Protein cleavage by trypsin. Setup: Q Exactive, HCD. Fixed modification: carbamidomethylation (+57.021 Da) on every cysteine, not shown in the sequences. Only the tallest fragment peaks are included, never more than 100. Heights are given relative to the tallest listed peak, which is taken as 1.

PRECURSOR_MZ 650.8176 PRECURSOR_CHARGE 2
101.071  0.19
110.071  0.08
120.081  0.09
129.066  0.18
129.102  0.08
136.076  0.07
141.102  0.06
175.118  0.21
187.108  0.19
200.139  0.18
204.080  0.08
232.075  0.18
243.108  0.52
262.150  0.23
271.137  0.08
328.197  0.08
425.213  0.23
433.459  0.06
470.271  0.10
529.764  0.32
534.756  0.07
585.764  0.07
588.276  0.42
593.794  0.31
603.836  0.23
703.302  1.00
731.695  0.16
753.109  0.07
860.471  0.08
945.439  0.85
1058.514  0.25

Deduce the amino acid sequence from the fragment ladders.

Neutral mass 1299.621 Da (precursor m/z 650.8176, 2+).

The y series goes from the C-terminus, and its starting value is water plus a proton (19.018):
y1 175.118: +156.100 = R
y2 262.150: +87.032 = S
y3 425.213: +163.063 = Y
y4 588.276: +163.063 = Y
y5 703.302: +115.026 = D
y 945.439: +242.137 = tentatively E + L/I, or K + N, order unknown
y 1058.514: +113.075 = L/I
Whole peptide (MH+) minus the last y ion: 242.11 = tentatively E + L/I, or N + Q, order unknown

Here is the b series, read from the N-terminus and starting from a proton (1.007):
b 129.066: +128.059 = tentatively Q, or A + G, order unknown
b 243.108: +114.042 = N

Putting the steps together: {128.059}NL{242.137}DYYSR. This is not a full sequence. L stands for leucine or isoleucine, which have the same mass.

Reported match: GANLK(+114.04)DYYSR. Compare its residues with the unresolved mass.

128.059 Da is GA, whose residues add up to 128.059.
242.137 Da is K(+114.04), whose residues add up to 242.138.
The peptide's calculated mass is 1299.621 Da.

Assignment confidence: secure, 99%
Fragment assignments: 175.118 (y_1) | 262.150 (y_2) | 425.213 (y_3) | 588.276 (y_4) | 703.302 (y_5) | 945.439 (y_6) | 1058.514 (y_7) | 529.764 (y_7(2+)) | 129.066 (b_2) | 243.108 (b_3) | 101.071 (a_2) | 470.271 (int(NLK(+114.04))) | 136.076 (imm Y)